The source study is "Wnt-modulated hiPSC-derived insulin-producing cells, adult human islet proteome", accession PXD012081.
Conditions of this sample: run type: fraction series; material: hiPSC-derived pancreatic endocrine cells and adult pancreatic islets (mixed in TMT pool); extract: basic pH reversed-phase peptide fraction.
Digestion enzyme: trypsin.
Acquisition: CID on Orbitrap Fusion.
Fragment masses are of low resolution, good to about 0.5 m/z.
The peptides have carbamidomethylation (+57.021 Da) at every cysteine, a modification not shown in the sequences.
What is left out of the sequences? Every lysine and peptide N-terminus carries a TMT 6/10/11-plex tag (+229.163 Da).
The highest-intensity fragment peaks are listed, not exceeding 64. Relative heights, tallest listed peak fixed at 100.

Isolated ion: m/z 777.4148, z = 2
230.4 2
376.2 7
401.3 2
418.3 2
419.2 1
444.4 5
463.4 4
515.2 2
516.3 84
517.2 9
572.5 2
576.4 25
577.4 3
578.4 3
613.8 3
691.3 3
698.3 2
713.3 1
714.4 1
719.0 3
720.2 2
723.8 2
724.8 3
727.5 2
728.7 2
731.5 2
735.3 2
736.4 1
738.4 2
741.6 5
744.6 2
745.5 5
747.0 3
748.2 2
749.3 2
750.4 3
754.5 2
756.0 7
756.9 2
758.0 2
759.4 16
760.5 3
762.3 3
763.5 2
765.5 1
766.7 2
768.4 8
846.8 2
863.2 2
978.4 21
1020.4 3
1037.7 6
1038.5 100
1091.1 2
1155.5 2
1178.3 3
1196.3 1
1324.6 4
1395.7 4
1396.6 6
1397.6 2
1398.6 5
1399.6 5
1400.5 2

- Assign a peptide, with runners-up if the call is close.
  GGGDPYSDLSK
How sure: confident, 99%

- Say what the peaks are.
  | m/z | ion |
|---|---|
| 376.2 | y1 |
| 463.4 | y2 |
| 516.3 | b4 |
| 517.2 | b4 iso1 |
| 576.4 | y3 |
| 691.3 | y4 |
| 759.4 | b6-NH3 |
| 768.4 | p-H2O²⁺ |
| 978.4 | b8 |
| 1038.5 | y7 |

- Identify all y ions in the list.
  y1, y2, y3, y4 and y7.

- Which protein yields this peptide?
  Metal transporter CNNM3 (CNNM3, Q8NE01), residues 296 to 306.

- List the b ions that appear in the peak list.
  b4 and b8.

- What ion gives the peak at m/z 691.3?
  The identity of the m/z 691.3 peak is y4: the last 4 residues (DLSK), charge 1+.